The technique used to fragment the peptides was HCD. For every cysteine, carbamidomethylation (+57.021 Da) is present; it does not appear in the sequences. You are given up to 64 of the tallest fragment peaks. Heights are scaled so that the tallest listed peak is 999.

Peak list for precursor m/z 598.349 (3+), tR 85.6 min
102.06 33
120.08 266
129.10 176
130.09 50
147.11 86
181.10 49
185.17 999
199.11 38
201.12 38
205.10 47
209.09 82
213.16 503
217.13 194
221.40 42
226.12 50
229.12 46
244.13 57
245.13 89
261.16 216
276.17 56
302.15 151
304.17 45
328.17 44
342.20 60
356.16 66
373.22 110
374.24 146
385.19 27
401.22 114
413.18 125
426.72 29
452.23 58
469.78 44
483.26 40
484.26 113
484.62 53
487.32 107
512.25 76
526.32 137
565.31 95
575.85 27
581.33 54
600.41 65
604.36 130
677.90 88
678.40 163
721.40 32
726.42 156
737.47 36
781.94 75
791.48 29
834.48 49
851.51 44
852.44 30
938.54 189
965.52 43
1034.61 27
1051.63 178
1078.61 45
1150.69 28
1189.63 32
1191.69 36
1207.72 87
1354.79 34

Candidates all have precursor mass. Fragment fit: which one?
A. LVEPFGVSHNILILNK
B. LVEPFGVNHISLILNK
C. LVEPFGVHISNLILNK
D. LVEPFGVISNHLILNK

Candidate D: LVEPFGVISNHLILNK. Matches (b and y ions) = 16 for A, 16 for B, 16 for C and 20 for D.

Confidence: 99%
Interpreted peaks: 147.11 y1, 261.16 y2, 374.24 y3, 487.32 y4, 600.41 y5, 737.47 y6, 851.51 y7, 938.54 y8, 469.78 y8++, 1051.63 y9, 526.32 y9++, 1150.69 y10, 575.85 y10++, 1207.72 y11, 604.36 y11++, 1354.79 y12, 677.90 y12++, 726.42 y13++, 484.62 y13+++, 213.16 b2, 342.20 b3, 129.10 y1-H2O, 130.09 y1-NH3, 244.13 y2-NH3, 834.48 y7-NH3, 1034.61 y9-NH3, 781.94 y14-H2O++, 185.17 a2, 201.12 IS internal, 205.10 FG internal, 217.13 PF-CO internal, 229.12 VE internal, 245.13 PF internal, 302.15 PFG internal, 304.17 FGV internal, 401.22 PFGV internal, 452.23 ISNH internal, 102.06 imm. E, 120.08 imm. F